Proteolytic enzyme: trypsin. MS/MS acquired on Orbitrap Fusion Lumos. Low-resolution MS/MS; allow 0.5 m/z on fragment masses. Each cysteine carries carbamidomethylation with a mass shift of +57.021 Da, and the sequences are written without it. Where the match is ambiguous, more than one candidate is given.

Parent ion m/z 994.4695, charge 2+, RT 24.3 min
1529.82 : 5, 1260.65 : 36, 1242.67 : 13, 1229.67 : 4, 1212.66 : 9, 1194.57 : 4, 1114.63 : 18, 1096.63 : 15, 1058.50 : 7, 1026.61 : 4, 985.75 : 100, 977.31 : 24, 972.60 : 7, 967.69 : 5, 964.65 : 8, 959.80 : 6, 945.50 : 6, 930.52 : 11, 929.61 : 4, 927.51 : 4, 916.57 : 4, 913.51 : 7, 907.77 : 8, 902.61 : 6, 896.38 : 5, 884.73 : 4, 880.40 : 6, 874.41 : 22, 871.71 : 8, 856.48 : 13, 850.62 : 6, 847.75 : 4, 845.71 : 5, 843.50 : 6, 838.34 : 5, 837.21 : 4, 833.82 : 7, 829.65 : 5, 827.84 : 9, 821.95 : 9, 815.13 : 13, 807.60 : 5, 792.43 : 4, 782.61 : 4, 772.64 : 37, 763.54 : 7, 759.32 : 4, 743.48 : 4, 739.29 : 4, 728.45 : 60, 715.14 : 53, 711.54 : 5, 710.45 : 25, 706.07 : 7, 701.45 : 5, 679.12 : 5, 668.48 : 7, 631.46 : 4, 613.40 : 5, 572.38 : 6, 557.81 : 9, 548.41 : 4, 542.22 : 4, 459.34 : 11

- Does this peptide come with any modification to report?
  None to report.

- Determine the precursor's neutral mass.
  A neutral mass of 1986.924 Da follows from (m/z − 1.00728) × 2.

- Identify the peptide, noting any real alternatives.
  * ETVDDAKDAISDGPDRQR 0.99

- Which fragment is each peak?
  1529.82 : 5 [b15], 1260.65 : 36 [b12], 1242.67 : 13 [b12-H2O], 1229.67 : 4 [y11], 1212.66 : 9 [y11-NH3], 1194.57 : 4 [?], 1114.63 : 18 [y10], 1096.63 : 15 [y10-H2O], 1058.50 : 7 [b10], 1026.61 : 4 [y9-NH3], 985.75 : 100 [p-H2O^2], 977.31 : 24 [?], 972.60 : 7 [?], 967.69 : 5 [?], 964.65 : 8 [?], 959.80 : 6 [?], 945.50 : 6 [b9], 930.52 : 11 [y8], 929.61 : 4 [?], 927.51 : 4 [b9-H2O], 916.57 : 4 [?], 913.51 : 7 [y8-NH3], 907.77 : 8 [b17^2], 902.61 : 6 [?], 896.38 : 5 [?], 884.73 : 4 [?], 880.40 : 6 [?], 874.41 : 22 [b8], 871.71 : 8 [?], 856.48 : 13 [b8-H2O], 850.62 : 6 [?], 847.75 : 4 [?], 845.71 : 5 [?], 843.50 : 6 [y7], 838.34 : 5 [?], 837.21 : 4 [?], 833.82 : 7 [?], 829.65 : 5 [?], 827.84 : 9 [?], 821.95 : 9 [?], 815.13 : 13 [?], 807.60 : 5 [?], 792.43 : 4 [?], 782.61 : 4 [?], 772.64 : 37 [y14^2], 763.54 : 7 [?], 759.32 : 4 [b7], 743.48 : 4 [?], 739.29 : 4 [?], 728.45 : 60 [y6], 715.14 : 53 [y13^2], 711.54 : 5 [y6-H2O 13C], 710.45 : 25 [y6-H2O], 706.07 : 7 [?], 701.45 : 5 [?], 679.12 : 5 [?], 668.48 : 7 [?], 631.46 : 4 [b6], 613.40 : 5 [b6-H2O], 572.38 : 6 [?], 557.81 : 9 [y10^2], 548.41 : 4 [?], 542.22 : 4 [b5-H2O], 459.34 : 11 [y3]

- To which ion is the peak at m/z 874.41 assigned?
  The signal at m/z 874.41 is annotated b8: the first 8 residues (ETVDDAKD), charge 1+.

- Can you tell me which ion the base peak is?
  m/z 985.75 corresponds to p-H2O^2, i.e. the whole peptide after loss of water.